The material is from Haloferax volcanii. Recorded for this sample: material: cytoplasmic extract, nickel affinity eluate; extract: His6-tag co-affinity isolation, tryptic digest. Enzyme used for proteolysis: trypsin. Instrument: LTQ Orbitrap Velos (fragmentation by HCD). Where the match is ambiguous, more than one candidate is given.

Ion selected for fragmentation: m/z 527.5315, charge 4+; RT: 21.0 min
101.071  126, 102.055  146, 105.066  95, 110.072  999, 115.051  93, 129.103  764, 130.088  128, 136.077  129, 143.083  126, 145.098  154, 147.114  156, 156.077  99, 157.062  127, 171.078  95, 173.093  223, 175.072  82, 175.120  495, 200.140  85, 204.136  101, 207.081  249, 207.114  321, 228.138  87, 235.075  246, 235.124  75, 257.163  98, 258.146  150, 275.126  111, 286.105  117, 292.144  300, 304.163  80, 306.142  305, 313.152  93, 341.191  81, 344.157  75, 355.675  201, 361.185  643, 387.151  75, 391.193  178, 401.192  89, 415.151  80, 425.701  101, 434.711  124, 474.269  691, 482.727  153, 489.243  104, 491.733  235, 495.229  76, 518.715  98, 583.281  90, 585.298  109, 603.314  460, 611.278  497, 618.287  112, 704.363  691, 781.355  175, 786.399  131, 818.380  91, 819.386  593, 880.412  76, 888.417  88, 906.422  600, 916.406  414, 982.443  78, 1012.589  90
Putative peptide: MRGEHVASNIPGKENIVQK, probability 0.90
Chemical formula: C89H151N29O28S
Monoisotopic mass: 2106.1004 Da
Precursor mass error: -1.7 ppm
Share of listed intensity explained: 35%
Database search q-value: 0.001
Residues whose order the peaks leave open: M1-G3, E4-H5, P11-Q18
Ion assignments: 110.072: imm H; 129.103: y1-H2O; 611.278: b5; 306.142: b5^2+; 491.733: b9^2+; 173.093: b3^2+; 355.675: b6^2+; 391.193: b7^2+; 147.114: y1; 482.727: b9-H2O^2+; 258.146: y2-NH3; 102.055: imm E; 130.088: y1-NH3; 101.071: imm Q; 434.711: b8^2+; 425.701: b8-H2O^2+; 257.163: y2-H2O; 1012.589: y9; 583.281: a5; 982.443: b9